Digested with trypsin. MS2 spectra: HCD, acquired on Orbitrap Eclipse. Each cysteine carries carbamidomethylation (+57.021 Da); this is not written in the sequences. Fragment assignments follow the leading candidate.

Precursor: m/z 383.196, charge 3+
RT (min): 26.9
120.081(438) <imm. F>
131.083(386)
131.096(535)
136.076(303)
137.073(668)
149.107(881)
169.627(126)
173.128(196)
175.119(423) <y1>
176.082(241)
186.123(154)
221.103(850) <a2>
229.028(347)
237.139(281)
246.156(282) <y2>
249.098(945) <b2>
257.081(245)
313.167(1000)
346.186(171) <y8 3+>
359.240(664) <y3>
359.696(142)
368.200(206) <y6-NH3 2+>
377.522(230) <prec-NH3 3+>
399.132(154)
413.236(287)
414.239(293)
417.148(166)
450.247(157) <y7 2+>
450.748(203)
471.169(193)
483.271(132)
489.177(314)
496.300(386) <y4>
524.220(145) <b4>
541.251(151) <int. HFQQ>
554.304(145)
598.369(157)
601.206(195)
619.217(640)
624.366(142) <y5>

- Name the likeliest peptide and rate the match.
  (pyro)-QHFQQHLAR
Match confidence: 0.99
Other candidates: none found